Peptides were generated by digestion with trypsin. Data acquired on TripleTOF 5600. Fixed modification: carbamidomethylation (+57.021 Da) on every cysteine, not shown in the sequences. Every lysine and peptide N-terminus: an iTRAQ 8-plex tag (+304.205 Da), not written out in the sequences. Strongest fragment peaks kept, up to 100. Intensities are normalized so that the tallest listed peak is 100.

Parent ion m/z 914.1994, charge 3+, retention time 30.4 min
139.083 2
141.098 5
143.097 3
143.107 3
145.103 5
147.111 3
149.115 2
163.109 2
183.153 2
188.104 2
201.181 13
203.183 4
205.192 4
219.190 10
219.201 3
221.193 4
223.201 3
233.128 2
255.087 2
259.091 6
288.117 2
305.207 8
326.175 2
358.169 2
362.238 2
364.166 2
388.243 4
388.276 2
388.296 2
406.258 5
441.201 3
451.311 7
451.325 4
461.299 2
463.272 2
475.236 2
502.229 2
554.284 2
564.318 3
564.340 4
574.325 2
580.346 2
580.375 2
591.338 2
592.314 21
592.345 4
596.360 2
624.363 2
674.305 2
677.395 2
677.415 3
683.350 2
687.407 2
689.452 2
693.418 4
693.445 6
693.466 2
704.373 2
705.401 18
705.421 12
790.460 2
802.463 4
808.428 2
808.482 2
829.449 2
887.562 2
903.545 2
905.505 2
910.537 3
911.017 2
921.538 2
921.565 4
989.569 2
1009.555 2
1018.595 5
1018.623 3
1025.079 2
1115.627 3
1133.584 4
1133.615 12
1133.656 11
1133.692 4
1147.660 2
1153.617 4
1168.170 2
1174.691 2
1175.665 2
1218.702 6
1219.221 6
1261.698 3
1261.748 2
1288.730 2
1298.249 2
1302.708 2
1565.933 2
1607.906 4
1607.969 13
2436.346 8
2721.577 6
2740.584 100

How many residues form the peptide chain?
A total of 16 residues.

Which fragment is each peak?
406.258 is b1; 441.201 is int. PDID; 451.325 is y1; 554.284 is int. PDIDL; 564.340 is a3; 574.325 is b3-H2O; 592.314 is b3; 677.415 is a4; 687.407 is b4-H2O; 693.445 is y3; 705.401 is b4; 790.460 is y4-H2O; 802.463 is b5; 808.482 is y4; 903.545 is y5-H2O; 905.505 is int. PYKPD; 910.537 is b11(2+); 921.565 is y5; 1018.595 is y12(2+); 1115.627 is y7-H2O; 1133.615 is y7; 1147.660 is a8; 1168.170 is y15(2+); 1175.665 is b8; 1565.933 is y8; 1607.969 is b9; 2740.584 is p

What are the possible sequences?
{"TGEIPIPYKPDIDLEK": "99%"}

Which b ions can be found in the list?
b1, b3, b4, b5, b8, b9 and b11.

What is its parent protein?
Water stress and hypersensitive response domain-containing protein (Ahy_A07g031510, A0A445C427), residues 173 to 188 (other genes whose proteins hold it: 1).

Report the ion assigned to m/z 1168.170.
That's y15(2+) at m/z 1168.170, in other words the last 15 residues (GEIPIPYKPDIDLEK), charge 2+.

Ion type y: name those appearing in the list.
y1, y3, y4, y5, y7, y8, y12 and y15.